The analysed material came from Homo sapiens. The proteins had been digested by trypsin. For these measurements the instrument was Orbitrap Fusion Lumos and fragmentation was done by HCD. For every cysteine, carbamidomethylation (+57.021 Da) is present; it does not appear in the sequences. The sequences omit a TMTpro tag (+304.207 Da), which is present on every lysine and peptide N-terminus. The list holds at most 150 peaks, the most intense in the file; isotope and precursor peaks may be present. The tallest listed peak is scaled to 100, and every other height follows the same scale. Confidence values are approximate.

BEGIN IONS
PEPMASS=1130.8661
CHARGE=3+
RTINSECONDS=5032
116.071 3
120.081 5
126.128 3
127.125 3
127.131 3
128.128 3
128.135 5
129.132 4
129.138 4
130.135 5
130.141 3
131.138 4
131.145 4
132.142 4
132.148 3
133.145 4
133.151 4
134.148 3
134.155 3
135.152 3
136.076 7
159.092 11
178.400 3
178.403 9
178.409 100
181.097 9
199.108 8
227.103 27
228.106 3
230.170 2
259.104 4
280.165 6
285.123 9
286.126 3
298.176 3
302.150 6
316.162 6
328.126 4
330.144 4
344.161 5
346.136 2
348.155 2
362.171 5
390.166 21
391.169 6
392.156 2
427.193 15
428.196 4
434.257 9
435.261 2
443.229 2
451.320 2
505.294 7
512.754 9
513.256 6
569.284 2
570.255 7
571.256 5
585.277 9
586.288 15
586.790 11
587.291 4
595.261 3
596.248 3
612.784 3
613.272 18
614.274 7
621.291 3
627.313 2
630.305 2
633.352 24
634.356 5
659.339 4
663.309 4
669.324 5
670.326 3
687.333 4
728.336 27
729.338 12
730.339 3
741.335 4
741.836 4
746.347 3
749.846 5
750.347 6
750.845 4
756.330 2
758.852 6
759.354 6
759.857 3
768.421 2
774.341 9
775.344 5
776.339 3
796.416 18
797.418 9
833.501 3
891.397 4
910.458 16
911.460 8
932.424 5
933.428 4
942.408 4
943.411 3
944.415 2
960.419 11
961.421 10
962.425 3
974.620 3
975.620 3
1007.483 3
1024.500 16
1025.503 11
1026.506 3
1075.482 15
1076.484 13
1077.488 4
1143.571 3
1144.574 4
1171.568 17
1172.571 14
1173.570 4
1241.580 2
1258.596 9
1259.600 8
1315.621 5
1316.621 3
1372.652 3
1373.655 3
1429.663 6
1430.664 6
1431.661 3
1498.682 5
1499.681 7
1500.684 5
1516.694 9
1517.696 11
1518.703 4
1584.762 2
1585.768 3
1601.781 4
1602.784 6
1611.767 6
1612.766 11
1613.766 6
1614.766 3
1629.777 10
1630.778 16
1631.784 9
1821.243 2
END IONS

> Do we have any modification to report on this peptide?
No, none.

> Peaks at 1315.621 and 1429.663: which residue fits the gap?
Measured gap 114.042 versus residue mass 114.043: a match to asparagine (N).

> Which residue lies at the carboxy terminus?
P, that is, proline.

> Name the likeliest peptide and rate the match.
{"EAQYNNFSGNSLPEYPTVPSYPGSGQWP": "99%"}

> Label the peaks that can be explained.
227.103: internal-PE
728.336: y7
633.352: b3
390.166: internal-PEY
796.416: b4
613.272: y6-H2O
1171.568: b7
910.458: b5
1024.500: b6
1630.778: b12 iso1
1075.482: y10
427.193: internal-PGSGQ
1172.571: b7 iso1
1076.484: y10 iso1
729.338: y7 iso1
1025.503: b6 iso1
1517.696: y14-H2O
1612.766: b12-NH3
159.092: immonium W
960.419: y9-H2O
961.421: y9-H2O iso1
1629.777: b12
1516.694: b11
1258.596: b8
797.418: b4 iso1
1631.784: b12 iso2
181.097: internal-PT-H2O
434.257: b1
1259.600: b8 iso1
911.460: b5 iso1
199.108: internal-PT
505.294: b2
614.274: y6-H2O iso1
1499.681: b11-NH3
136.076: immonium Y
1613.766: b12-NH3 iso1
1429.663: b10
302.150: y2
1611.767: b12-H2O
1602.784: a12 iso1
1430.664: b10 iso1
280.165: internal-SLP-H2O
391.169: internal-PEY iso1
344.161: internal-YPT-H2O
362.171: internal-YPT
634.356: b3 iso1
1498.682: b11-H2O
120.081: immonium F
1500.684: b11-NH3 iso1
1315.621: b9
130.135: reporter
128.135: reporter
132.142: reporter
133.145: reporter
687.333: internal-PEYPTV
133.151: reporter
259.104: internal-SGN
129.132: reporter
1077.488: y10 iso2
1518.703: y14-H2O iso1
131.138: reporter
129.138: reporter
428.196: internal-PGSGQ iso1
330.144: internal-PSY-H2O
131.145: reporter
1144.574: a7 iso1
1173.570: b7 iso2
891.397: y8
1601.781: a12
1143.571: a7
730.339: y7 iso2
116.071: y1
1026.506: b6 iso2
130.141: reporter
128.128: reporter
1316.621: b9 iso1
127.125: reporter
134.148: reporter
126.128: reporter
135.152: reporter
134.155: reporter
962.425: y9-H2O iso2
132.148: reporter
298.176: internal-SLP
1373.655: y13 iso1
1614.766: b12-NH3 iso2
1431.661: b10 iso2
228.106: internal-PE iso1
127.131: reporter
1007.483: b6-NH3
1372.652: y13
348.155: internal-PSY
768.421: a4
1241.580: b8-NH3
392.156: internal-YNN
435.261: b1 iso1
346.136: internal-SGNS

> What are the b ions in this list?
b1, b2, b3, b4, b5, b6, b7, b8, b9, b10, b11 and b12.

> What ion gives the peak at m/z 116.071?
The peak at m/z 116.071 is the ion y1, which here means the last residue (P), charge 1+.

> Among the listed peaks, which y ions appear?
y1, y2, y7, y8, y10 and y13.